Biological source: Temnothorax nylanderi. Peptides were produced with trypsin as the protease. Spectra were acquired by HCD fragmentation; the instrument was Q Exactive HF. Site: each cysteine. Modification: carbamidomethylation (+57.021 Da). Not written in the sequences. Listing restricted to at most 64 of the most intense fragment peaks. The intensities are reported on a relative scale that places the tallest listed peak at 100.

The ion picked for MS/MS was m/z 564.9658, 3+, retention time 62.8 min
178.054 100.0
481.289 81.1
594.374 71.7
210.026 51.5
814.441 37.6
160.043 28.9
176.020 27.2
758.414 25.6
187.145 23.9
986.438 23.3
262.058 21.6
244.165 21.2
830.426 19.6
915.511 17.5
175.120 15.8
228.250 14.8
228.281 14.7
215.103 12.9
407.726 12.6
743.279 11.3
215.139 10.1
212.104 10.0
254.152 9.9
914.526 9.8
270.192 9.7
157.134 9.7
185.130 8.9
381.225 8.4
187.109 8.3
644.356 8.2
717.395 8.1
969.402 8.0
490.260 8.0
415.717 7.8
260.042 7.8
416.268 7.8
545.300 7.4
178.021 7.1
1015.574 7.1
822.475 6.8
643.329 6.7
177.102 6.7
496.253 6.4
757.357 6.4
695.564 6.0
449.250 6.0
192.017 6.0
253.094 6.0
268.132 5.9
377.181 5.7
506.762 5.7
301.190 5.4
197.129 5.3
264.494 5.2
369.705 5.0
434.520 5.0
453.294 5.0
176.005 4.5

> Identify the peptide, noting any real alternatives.
- RLPNIIDNNFDHPK [very high]

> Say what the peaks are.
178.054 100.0 n/a
481.289 81.1 b4
594.374 71.7 b5
210.026 51.5 n/a
814.441 37.6 n/a
160.043 28.9 n/a
176.020 27.2 n/a
758.414 25.6 n/a
187.145 23.9 n/a
986.438 23.3 y8
262.058 21.6 n/a
244.165 21.2 y2
830.426 19.6 n/a
915.511 17.5 n/a
175.120 15.8 b3-H2O++
228.250 14.8 n/a
228.281 14.7 n/a
215.103 12.9 n/a
407.726 12.6 n/a
743.279 11.3 n/a
215.139 10.1 n/a
212.104 10.0 n/a
254.152 9.9 n/a
914.526 9.8 n/a
270.192 9.7 b2
157.134 9.7 n/a
185.130 8.9 n/a
381.225 8.4 y3
187.109 8.3 n/a
644.356 8.2 n/a
717.395 8.1 n/a
969.402 8.0 y8-NH3
490.260 8.0 n/a
415.717 7.8 n/a
260.042 7.8 n/a
416.268 7.8 n/a
545.300 7.4 n/a
178.021 7.1 n/a
1015.574 7.1 n/a
822.475 6.8 b7
643.329 6.7 y5
177.102 6.7 n/a
496.253 6.4 y4
757.357 6.4 y6
695.564 6.0 n/a
449.250 6.0 n/a
192.017 6.0 n/a
253.094 6.0 n/a
268.132 5.9 n/a
377.181 5.7 n/a
506.762 5.7 n/a
301.190 5.4 n/a
197.129 5.3 n/a
264.494 5.2 n/a
369.705 5.0 n/a
434.520 5.0 n/a
453.294 5.0 a4
176.005 4.5 n/a

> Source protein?
Apolipophorin (DBV15_05289, A0A4S2JTE9, Temnothorax longispinosus), residues 768 to 781.

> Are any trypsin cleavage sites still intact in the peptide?
Missed after R1; count 1.

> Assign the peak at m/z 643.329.
It is y5 at m/z 643.329: the last 5 residues (FDHPK), charge 1+.